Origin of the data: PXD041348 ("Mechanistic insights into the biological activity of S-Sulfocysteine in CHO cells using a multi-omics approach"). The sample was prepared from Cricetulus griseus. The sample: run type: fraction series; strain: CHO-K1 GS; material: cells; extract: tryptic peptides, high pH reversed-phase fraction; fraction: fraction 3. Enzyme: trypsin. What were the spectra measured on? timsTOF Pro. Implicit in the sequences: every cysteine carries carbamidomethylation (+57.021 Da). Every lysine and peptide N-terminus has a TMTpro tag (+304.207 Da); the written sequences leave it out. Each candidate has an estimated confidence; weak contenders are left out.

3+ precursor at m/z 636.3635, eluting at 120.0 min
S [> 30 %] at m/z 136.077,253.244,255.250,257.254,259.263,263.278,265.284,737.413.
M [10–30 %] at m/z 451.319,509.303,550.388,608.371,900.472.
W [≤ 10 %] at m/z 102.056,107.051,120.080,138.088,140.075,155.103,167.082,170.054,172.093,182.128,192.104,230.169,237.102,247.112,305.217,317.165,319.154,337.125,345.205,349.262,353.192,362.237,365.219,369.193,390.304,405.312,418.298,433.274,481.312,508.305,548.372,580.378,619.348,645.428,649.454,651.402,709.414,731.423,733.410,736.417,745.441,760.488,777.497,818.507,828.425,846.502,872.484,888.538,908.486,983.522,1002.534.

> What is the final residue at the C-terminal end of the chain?
Lysine, symbol K.

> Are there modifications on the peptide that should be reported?
Nope.

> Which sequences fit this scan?
1) GFVEYTEQVVK (0.99)

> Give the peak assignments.
y1 (451.319), y2 (550.388), y3 (649.454), b1 (362.237), b2 (509.303), b3 (608.371), b4 (737.413), b5 (900.472), y4-NH3 (760.488), y5-H2O (888.538), b6-H2O (983.522), a2 (481.312), a3 (580.378), a4 (709.414), a5 (872.484), immonium E (102.056), immonium F (120.080), immonium Y (136.077)

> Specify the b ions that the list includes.
b1, b2, b3, b4 and b5.

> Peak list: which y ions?
y1, y2 and y3.